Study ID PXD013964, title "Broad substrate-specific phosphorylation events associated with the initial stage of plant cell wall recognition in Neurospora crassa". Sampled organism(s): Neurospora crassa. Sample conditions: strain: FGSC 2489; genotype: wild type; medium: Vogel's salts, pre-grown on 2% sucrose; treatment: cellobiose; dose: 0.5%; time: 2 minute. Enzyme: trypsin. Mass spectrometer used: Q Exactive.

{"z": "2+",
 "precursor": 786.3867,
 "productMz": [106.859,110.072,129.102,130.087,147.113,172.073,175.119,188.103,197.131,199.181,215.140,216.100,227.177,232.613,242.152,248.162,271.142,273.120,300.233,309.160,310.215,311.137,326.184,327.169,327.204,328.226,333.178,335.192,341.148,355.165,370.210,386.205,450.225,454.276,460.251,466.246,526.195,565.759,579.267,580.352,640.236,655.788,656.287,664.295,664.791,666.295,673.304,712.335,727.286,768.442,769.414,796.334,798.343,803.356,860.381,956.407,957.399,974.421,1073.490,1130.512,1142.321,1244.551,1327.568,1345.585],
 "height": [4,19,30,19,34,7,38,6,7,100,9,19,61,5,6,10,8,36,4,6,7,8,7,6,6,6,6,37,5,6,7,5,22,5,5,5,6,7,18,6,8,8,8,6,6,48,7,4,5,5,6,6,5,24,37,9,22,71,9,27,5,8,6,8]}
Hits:
1. LLTNGVNGHSEDSTK (confident)
PTMs: none
Chemical formula: C64H106N20O26
Calculated mass: 1570.7587 Da
Matched intensity: 80%
Bonds covered: 13 of 14
Protein: Hydroxymethylglutaryl-CoA synthase (NCU03922, Q1K5Z3)
Precursor neutral mass: 1570.759 Da
Order taken from the database: none
Ion assignments: 110.072 is imm H; 129.102 is y1-H2O; 130.087 is y1-NH3; 147.113 is y1; 172.073 is NG internal; 188.103 is TN-CO internal; 197.131 is LT-H2O internal; 199.181 is a2; 215.140 is LT internal; 216.100 is TN internal; 227.177 is b2; 248.162 is y2; 271.142 is NGV internal; 273.120 is TNG internal; 300.233 is a3; 310.215 is b3-H2O; 328.226 is b3; 335.192 is y3; 386.205 is LTNG internal; 450.225 is y4; 565.759 is y11²⁺; 579.267 is y5; 580.352 is b6-H2O; 664.295 is y13-H2O²⁺; 664.791 is y13-NH3²⁺; 666.295 is y6; 673.304 is y13²⁺; 769.414 is b8; 803.356 is y7; 860.381 is y8; 956.407 is y9-H2O; 957.399 is y9-NH3; 974.421 is y9; 1073.490 is y10; 1130.512 is y11; 1244.551 is y12; 1345.585 is y13